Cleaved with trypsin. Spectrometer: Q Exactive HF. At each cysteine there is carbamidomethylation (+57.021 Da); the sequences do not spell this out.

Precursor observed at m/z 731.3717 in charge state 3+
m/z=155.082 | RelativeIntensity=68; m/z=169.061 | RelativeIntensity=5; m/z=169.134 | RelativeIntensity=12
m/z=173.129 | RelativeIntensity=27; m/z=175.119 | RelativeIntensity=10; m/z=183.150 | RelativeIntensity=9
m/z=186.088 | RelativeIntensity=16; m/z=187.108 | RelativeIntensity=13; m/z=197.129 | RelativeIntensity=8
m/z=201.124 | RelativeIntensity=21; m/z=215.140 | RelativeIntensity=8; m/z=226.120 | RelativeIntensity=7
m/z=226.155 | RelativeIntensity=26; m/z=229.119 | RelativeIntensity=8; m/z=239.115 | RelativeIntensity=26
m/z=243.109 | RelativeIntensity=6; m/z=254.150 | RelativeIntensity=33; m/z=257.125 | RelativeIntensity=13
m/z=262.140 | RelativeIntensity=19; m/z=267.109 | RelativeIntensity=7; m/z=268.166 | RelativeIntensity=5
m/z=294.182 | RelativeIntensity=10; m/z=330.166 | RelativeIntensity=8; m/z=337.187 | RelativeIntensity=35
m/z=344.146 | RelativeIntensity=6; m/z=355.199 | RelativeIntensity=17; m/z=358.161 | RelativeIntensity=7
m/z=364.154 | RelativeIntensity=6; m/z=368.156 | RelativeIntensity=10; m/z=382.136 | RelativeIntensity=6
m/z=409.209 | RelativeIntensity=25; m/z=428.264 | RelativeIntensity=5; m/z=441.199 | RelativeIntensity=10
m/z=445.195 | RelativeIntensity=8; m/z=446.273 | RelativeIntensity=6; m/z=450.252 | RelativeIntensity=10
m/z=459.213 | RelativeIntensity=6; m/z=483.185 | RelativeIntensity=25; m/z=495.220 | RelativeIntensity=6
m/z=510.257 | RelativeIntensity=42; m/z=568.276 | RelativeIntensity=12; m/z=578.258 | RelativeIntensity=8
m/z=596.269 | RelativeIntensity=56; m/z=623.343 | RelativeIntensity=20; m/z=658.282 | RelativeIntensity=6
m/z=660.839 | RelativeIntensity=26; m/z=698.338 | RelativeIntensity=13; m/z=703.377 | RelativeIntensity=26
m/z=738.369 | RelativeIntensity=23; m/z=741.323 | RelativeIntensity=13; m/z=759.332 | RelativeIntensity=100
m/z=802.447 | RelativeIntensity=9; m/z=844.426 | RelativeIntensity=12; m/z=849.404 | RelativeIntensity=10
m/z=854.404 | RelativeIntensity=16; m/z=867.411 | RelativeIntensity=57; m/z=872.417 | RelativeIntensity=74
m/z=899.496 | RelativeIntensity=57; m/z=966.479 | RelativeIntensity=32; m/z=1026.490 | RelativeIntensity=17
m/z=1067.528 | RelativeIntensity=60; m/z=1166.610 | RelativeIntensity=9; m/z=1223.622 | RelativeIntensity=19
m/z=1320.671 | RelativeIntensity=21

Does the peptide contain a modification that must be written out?
No modifications to list.

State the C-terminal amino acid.
Lysine, symbol K.

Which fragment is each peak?
155.082 int(PG)
173.129 int(VT-CO)
197.129 int(IT-H2O)
201.124 int(VT)
215.140 int(IT)
229.119 int(DL)
239.115 b2
254.150 int(PGV)
262.140 y2
267.109 int(HE)
268.166 int(LPG)
330.166 int(TVE)
344.146 int(VED)
355.199 int(PGVT)
358.161 int(EDL)
364.154 int(TFD)
368.156 b3
382.136 int(HED)
409.209 y3
445.195 int(TVED)
459.213 int(EDIT)
483.185 b4
495.220 int(HEDL)
510.257 y4
568.276 a5
578.258 b5-H2O
596.269 b5
623.343 y5
660.839 y12++
738.369 y6
741.323 b6-H2O
759.332 b6
844.426 a7
849.404 y7-H2O
854.404 b7-H2O
867.411 y7
872.417 b7
966.479 y8
1026.490 b9
1067.528 y9
1223.622 y11
1320.671 y12

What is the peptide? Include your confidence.
- THEDLYLPGVTVEDITFDK 0.99

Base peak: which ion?
mz=759.332; ion=b6; description=the first 6 residues (THEDLY), charge 1+